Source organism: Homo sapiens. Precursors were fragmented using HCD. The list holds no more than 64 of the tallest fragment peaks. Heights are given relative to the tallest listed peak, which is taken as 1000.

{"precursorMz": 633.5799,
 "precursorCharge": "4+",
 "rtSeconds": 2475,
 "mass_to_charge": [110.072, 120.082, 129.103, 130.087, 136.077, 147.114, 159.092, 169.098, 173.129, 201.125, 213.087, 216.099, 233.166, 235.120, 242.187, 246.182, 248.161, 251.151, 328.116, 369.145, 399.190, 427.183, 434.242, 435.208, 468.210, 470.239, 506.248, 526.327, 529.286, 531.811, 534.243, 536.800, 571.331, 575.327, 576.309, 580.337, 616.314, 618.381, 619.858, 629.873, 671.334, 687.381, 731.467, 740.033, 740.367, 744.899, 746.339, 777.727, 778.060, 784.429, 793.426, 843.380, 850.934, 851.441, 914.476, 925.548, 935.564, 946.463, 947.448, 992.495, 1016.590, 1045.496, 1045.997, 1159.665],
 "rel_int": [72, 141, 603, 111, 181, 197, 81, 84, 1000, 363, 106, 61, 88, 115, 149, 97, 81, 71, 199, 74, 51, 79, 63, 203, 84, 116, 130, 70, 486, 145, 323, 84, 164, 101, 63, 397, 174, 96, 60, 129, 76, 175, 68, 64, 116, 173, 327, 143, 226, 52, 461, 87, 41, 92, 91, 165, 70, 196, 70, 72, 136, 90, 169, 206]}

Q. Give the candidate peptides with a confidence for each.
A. VLAKM(+15.99)EEEPDDVPHGHITSLAVK (prob. 0.99)

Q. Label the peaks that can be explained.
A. 110.072 = Imm-H | 129.103 = y1-H2O | 130.087 = y1-NH3 | 147.114 = y1 | 246.182 = y2 | 328.116 = internal PDD | 427.183 = internal PDDV | 529.286 = y15^3+ | 531.811 = y10^2+ | 571.331 = y11-H2O^2+ | 580.337 = y11^2+ | 618.381 = y6 | 629.873 = y12^2+ | 687.381 = y13^2+ | 731.467 = y7 | 744.899 = y14^2+ | 784.429 = y15-H2O^2+ | 793.426 = y15^2+ | 925.548 = y9 | 946.463 = b8 | 1159.665 = y11

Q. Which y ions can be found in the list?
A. y1, y2, y6, y7, y9, y10, y11, y12, y13, y14 and y15.

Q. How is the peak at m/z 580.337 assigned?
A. At m/z 580.337: y11^2+, corresponding to the last 11 residues (PHGHITSLAVK), charge 2+.

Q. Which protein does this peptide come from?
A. N-alpha-acetyltransferase 11 (NAA11, Q9BSU3), residues 56 to 78.

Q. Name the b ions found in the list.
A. b8.